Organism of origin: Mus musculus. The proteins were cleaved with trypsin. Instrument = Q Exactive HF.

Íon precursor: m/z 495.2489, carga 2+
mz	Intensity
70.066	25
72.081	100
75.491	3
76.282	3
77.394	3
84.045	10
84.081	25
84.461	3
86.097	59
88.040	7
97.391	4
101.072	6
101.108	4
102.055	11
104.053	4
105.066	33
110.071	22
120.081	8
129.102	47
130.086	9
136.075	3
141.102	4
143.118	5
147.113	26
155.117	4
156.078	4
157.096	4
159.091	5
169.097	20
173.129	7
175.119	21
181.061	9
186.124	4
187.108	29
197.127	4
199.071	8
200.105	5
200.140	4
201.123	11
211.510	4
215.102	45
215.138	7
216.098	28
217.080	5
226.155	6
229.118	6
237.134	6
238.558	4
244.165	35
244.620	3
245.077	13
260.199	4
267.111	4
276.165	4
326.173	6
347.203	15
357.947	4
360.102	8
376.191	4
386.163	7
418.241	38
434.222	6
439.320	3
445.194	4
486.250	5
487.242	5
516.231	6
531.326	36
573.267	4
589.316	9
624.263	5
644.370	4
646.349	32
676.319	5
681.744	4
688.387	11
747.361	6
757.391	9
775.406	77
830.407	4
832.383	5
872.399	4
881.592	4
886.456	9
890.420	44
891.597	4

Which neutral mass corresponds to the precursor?
988.483 Da, calculated as (m/z − 1.00728) × 2.

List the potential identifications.
VDEDLAATR
ID confidence: very strong, 99%

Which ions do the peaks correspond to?
immonium V: 72.081
immonium E-H2O: 84.045
immonium L/I: 86.097
immonium D: 88.040
immonium E: 102.055
y1: 175.119
a2: 187.108
internal-DL-CO: 201.123
b2: 215.102
internal-DE-CO: 217.080
internal-DL: 229.118
internal-DE: 245.077
y2: 276.165
y3: 347.203
internal-DED: 360.102
y4: 418.241
parent-H2O 2+: 486.250
y5: 531.326
y6: 646.349
y7-H2O: 757.391
y7: 775.406
y8-H2O: 872.399
y8: 890.420

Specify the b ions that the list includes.
b2.

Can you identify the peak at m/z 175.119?
At m/z 175.119: y1, corresponding to the last residue (R), charge 1+.

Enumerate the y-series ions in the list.
y1, y2, y3, y4, y5, y6, y7 and y8.